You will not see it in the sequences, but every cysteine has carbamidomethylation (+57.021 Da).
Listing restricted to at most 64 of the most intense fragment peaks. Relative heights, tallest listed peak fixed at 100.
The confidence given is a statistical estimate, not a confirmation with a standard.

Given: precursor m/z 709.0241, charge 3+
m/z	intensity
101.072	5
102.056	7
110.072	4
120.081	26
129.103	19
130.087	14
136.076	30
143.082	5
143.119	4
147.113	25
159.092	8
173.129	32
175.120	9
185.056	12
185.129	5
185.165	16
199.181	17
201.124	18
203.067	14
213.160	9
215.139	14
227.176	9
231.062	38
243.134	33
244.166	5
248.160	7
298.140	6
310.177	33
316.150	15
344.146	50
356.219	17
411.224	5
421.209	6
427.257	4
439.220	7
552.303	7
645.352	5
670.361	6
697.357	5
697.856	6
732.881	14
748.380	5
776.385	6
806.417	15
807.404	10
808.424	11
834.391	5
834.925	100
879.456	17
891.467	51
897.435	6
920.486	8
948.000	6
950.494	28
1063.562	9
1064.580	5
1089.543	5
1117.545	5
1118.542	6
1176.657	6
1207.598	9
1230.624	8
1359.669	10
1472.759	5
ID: DDLLGFALRECPSVLEYK (prob. 99%)
Calculated monoisotopic mass: 2124.0561 Da; Error: -2.7 ppm; Cleavages seen: 10 of 17; Precursor neutral mass: 2124.050 Da; Order taken from the database: L8-V14
Identified fragments:
| m/z | ion |
|---|---|
| 834.925 | y14^2 |
| 891.467 | y15^2 |
| 344.146 | b3 |
| 231.062 | b2 |
| 243.134 | LE internal |
| 310.177 | y2 |
| 136.076 | immonium Y |
| 120.081 | immonium F |
| 147.113 | y1 |
| 129.103 | y1-H2O |
| 199.181 | LL-CO internal |
| 185.165 | VL-CO internal |
| 806.417 | y13^2 |
| 316.150 | a3 |
| 203.067 | a2 |
| 215.139 | LE-CO internal |
| 732.881 | y12^2 |
| 130.087 | y1-NH3 |
| 213.160 | VL internal |
| 227.176 | LL internal |
| 102.056 | immonium E |
| 552.303 | y4 |
| 439.220 | y3 |
| 697.856 | y11^2 iso1 |
| 421.209 | y3-H2O |
| 697.357 | y11^2 |
| 185.129 | AL internal |

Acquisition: Source species: Homo sapiens. Experimental condition: material: cells; extract: HLA class I bound peptides (immunoprecipitation); fraction: SCX fraction 2. These are HCD spectra.